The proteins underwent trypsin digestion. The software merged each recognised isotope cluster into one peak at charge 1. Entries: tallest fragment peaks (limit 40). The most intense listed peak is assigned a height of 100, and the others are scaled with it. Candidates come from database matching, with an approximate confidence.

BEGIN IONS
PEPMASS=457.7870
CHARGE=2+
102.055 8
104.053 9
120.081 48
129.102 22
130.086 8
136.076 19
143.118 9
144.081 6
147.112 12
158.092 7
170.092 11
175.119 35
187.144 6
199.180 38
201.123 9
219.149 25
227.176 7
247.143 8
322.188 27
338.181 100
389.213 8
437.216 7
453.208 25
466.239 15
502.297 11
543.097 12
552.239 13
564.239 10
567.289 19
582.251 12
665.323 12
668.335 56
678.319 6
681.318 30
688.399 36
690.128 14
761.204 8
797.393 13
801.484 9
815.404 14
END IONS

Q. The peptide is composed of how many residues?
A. 8 residues.

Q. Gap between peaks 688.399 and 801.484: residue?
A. The spacing comes out at 113.085. That corresponds to leucine or isoleucine (L/I), residue mass 113.084.

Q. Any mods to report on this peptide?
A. Nope.

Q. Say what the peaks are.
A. y1+ = 147.112 | y3+ = 389.213 | y4+ = 502.297 | y6+ = 688.399 | y7+ = 801.484 | b2+ = 227.176 | y1-H2O+ = 129.102 | y1-NH3+ = 130.086 | a2+ = 199.180

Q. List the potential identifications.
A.
1. IISVLNQK	0.99

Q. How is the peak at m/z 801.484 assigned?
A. The annotation at m/z 801.484 is y7+, which stands for the last 7 residues (ISVLNQK), charge 1+.

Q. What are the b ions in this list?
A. b2.